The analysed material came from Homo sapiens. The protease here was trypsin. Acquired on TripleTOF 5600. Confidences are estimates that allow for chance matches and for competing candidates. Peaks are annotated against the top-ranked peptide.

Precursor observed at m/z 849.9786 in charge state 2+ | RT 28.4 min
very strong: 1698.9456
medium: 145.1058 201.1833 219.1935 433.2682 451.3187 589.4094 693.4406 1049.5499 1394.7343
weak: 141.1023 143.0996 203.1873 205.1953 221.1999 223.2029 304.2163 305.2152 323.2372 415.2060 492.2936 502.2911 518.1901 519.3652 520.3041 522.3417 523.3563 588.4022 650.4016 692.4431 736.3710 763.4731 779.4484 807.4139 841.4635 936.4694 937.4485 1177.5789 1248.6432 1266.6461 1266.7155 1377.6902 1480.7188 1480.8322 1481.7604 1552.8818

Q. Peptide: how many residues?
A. Its length is 10 residues.

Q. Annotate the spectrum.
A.
mz,ion
451.3187,y1 +K(itraq8)
650.4016,y3 +QA
433.2682,b1 +(itraq8)-Q
520.3041,b2 +S
736.3710,b4 +SE
807.4139,b5 +A
936.4694,b6 +E
1049.5499,b7 +I
1177.5789,b8 +Q
1248.6432,b9 +A
502.2911,b2-H2O
841.4635,precursor-NH3++
1698.9456,precursor
305.2152,cleaved tag

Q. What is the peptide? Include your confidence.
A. (itraq8)-QSSEAEIQAK(itraq8) - 99%

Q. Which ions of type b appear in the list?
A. b1, b2, b4, b5, b6, b7, b8 and b9.